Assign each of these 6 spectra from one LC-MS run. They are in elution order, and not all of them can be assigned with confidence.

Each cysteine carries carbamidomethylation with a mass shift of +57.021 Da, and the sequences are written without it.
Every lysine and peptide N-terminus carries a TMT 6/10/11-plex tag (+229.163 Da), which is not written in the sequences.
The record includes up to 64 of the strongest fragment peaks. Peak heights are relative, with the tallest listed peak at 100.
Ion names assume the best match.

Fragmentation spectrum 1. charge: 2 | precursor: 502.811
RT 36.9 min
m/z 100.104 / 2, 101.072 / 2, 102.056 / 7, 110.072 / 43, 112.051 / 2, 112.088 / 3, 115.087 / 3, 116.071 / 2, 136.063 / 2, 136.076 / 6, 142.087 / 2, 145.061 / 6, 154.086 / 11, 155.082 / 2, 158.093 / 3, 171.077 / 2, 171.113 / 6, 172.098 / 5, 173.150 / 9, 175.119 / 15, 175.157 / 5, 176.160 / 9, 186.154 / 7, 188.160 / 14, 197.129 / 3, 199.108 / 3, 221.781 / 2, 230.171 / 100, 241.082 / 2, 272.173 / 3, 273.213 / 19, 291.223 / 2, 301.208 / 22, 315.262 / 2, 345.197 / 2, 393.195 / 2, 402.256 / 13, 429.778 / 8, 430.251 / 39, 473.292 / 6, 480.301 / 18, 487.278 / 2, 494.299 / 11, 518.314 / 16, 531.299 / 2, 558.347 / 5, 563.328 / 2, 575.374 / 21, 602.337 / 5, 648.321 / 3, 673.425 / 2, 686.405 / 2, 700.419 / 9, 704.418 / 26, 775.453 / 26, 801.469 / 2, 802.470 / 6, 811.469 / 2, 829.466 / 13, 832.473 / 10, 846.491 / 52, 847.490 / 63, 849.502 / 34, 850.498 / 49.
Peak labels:
112.088	immonium R-NH3
158.093	y1-NH3+
175.119	y1+
230.171	cleaved tag
272.173	y2+
273.213	a1+
301.208	b1+
494.299	precursor-NH3++
518.314	y4+
686.405	y6-H2O+
704.418	y6+
Likeliest peptide: AVSFVPR - low

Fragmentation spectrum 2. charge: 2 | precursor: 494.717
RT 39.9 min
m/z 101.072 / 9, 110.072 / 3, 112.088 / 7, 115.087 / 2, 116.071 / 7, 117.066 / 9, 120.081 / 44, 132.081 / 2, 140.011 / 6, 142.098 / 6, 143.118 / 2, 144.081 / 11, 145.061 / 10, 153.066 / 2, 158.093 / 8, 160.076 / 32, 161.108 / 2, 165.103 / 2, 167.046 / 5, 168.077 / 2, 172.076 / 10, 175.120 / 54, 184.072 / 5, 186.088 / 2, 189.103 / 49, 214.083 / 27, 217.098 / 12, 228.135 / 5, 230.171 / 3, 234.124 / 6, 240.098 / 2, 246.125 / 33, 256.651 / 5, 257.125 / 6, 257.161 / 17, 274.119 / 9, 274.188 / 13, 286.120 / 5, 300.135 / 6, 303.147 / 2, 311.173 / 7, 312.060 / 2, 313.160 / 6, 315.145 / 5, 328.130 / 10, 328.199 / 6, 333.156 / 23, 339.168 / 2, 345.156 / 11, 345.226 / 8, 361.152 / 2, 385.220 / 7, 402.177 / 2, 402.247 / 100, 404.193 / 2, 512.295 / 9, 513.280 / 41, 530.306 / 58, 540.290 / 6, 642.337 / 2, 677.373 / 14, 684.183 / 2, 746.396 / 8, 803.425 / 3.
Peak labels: none made
Likeliest peptide: no confident match

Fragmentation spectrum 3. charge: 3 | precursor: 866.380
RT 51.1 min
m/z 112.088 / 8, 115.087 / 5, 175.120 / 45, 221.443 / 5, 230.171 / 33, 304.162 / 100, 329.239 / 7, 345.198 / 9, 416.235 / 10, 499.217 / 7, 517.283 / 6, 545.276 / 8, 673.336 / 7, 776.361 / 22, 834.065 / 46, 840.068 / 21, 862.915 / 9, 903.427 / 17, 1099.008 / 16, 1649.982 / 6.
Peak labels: none made
Likeliest peptide: no confident match

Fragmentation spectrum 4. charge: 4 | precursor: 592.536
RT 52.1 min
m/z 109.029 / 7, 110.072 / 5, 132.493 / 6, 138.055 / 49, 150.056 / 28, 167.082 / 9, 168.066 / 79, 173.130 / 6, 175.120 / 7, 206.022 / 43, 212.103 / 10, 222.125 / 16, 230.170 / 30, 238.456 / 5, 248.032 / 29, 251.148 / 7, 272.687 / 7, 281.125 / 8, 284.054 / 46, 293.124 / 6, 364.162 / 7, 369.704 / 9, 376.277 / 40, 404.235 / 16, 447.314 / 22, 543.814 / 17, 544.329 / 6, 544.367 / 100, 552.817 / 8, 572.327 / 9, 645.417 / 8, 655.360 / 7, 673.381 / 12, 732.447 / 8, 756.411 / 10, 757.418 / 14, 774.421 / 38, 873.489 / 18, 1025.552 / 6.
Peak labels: none made
Likeliest peptide: no peptide assigned

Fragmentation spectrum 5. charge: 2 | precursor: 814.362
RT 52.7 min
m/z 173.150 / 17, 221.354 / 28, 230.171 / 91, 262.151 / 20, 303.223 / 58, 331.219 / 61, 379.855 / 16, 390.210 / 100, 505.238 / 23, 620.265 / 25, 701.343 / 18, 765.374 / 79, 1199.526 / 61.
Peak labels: none made
Likeliest peptide: unknown

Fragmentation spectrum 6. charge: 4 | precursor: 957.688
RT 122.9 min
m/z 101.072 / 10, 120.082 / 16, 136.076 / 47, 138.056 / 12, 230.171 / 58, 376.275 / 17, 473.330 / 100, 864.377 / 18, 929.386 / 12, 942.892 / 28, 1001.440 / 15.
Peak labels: none made
Likeliest peptide: unidentified

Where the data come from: The sample material stems from Mus musculus. Sample details: method: TMT labelled, phosphopeptide enrichment, LC-MS/MS. Digestion of the proteins employed trypsin. Fragmented by HCD.